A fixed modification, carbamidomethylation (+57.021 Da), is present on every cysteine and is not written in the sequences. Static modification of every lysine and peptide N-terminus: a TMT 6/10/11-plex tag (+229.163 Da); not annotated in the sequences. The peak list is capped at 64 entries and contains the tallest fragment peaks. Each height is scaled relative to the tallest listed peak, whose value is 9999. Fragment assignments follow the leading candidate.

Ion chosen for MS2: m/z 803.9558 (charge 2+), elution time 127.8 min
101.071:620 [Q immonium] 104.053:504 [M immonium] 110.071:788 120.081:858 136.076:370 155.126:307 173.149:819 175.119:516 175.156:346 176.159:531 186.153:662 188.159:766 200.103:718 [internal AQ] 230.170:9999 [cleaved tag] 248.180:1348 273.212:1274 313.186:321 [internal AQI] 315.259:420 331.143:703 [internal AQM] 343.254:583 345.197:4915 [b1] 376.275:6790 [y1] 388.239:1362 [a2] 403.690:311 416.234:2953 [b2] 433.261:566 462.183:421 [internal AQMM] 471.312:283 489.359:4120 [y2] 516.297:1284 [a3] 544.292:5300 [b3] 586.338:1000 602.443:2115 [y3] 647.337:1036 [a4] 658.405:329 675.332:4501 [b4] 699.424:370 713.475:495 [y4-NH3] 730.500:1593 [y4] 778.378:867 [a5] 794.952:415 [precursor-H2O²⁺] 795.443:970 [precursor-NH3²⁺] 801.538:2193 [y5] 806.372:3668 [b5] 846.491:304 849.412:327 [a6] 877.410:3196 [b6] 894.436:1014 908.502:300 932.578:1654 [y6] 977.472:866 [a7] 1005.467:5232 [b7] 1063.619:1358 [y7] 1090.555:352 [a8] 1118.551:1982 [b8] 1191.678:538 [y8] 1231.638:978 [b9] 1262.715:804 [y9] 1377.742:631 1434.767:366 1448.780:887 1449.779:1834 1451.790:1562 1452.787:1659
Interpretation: DAQMMAQILK - firm, 99%
Modifications: only the fixed ones
Calculated mass: 1605.8988 Da
Precursor error: -1.1 ppm
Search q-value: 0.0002
Source protein: Transcription initiation factor TFIID subunit 9 (Taf9, Q8VI33)
Residues: 15-24
Protein's organism: Mus musculus
Residues whose order the peaks leave open: none

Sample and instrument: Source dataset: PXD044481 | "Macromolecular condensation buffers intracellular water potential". Origin (species): Mus musculus. Sample conditions: material: primary lung fibroblasts; tmt channels: control, hypoosmotic, hyperosmotic, low temperature, high temperature (duplicates) mixed in one run. Digestion: trypsin. Fragmentation was carried out by HCD, with Q Exactive as the instrument.